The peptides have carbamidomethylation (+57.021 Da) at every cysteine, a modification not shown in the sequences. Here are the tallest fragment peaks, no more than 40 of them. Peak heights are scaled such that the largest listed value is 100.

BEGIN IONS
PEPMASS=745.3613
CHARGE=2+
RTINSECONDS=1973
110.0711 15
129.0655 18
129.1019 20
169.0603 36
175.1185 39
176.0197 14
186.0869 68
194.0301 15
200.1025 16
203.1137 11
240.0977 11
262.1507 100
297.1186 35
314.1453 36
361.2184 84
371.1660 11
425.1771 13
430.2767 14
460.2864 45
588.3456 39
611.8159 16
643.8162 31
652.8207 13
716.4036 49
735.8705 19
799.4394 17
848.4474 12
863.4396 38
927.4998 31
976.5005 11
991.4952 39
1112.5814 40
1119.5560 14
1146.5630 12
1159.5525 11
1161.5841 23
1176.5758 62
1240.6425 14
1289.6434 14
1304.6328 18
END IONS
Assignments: y1 +R (175.1185); y2 +S (262.1507); y3 +V (361.2184); y4 +V (460.2864); y5 +Q (588.3456); y6 +Q (716.4036); y7 +M[Oxidation] (863.4396); y8 +Q (991.4952); y9 +Q (1119.5560); y10 +G (1176.5758); y11 +Q (1304.6328); y11^2 (652.8207); b2 +GQ (186.0869); b3 +Q (314.1453); b4 +G (371.1660); y7-CH4SO (799.4394); y8-CH4SO (927.4998); y10-CH4SO (1112.5814); y10-NH3 (1159.5525); y11-CH4SO (1240.6425); y11-H2O^2 (643.8162); b2-NH3 (169.0603); b3-NH3 (297.1186)
Rank 1: GQQGQQM[Oxidation]QQVVSR
How sure: 99%
Modified residues: oxidation on M7; Elemental formula: C58H100N22O22S; Calculated mass: 1488.7103 Da; Precursor error: -1.5 ppm; Explained intensity: 77%; Bonds covered: 11 of 12; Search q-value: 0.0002; Precursor neutral mass: 1488.708 Da; Termini: one end was not made by the enzyme

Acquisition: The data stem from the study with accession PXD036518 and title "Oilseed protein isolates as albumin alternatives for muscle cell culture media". Recorded for this sample: organism: Brassica napus; material: rapeseed protein isolate; extract: alkaline extraction, acid precipitation, soluble at pH 7.2, ultrafiltration 3 kDa. Protease: trypsin. Spectra were recorded on Orbitrap Exploris 480 using HCD fragmentation.